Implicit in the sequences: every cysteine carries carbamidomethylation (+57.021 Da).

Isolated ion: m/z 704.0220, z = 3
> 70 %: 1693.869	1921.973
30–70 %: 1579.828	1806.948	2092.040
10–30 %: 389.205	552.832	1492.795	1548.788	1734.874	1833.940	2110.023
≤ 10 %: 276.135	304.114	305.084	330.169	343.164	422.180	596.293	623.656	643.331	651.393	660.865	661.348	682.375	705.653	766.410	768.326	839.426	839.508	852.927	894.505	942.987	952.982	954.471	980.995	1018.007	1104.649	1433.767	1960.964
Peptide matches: {"STDINSEQMPLKDFIMIK": "99%"}
PTMs: none; Elemental formula: C92H152N22O30S2; Monoisotopic mass: 2109.0486 Da; Mass error: -2.1 ppm; Share of listed intensity explained: 60%
Assignments:
651.39: y5
766.41: y6
894.51: y7
1104.65: y9
552.83: y9²⁺
682.38: y11²⁺
1492.80: y12
1579.83: y13
1693.87: y14
1806.95: y15
1921.97: y16
304.11: b3
952.98: y16-NH3²⁺
343.16: internal-DIN

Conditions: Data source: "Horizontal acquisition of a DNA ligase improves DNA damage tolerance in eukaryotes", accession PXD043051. The sample was obtained from Adineta vaga. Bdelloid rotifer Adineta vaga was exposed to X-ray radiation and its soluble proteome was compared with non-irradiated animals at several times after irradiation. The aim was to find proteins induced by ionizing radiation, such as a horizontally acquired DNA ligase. Experimental condition: material: whole animal soluble protein extract. The peptides result from digestion with trypsin. MS instrument: timsTOF Pro.